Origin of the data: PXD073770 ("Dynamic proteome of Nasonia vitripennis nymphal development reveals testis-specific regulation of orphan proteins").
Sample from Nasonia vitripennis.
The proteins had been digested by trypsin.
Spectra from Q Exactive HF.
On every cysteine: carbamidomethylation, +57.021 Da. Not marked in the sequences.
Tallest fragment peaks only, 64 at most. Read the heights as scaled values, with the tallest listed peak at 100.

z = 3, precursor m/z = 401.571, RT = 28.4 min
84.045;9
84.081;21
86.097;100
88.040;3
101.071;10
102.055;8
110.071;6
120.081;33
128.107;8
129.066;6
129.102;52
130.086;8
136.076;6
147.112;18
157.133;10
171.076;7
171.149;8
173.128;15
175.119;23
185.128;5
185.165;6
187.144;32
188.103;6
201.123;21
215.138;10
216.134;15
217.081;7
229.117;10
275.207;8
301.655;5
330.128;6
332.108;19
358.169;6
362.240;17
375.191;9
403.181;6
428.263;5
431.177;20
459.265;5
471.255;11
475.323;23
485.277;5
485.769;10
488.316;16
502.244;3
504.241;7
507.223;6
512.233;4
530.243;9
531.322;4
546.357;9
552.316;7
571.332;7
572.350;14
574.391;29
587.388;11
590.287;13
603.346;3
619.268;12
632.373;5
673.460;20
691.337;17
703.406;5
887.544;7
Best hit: VTDDVVVISKK (confidence 0.99)
Modifications: none
Explained intensity: 49%
Backbone bonds with an ion: 9 of 10
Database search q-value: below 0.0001
Protein match: Dolichyl-diphosphooligosaccharide--protein glycosyltransferase subunit 2 (A0A7M7G6W1)
Residues: 325-335
Protein's organism: Nasonia vitripennis
Neutral mass: 1201.691 Da
Stretches of unproven order: none
Assignments: immonium K-NH3 (84.081); immonium L/I (86.097); immonium D (88.040); y1-H2O (129.102); y1-NH3 (130.086); y1 (147.112); a2 (173.128); b2 (201.123); y2 (275.207); int DDV (330.128); int TDD (332.108); y3 (362.240); a4 (403.181); b4 (431.177); y4 (475.323); b5-H2O (512.233); b5 (530.243); y10(2+) (552.316); y5 (574.391); y6 (673.460)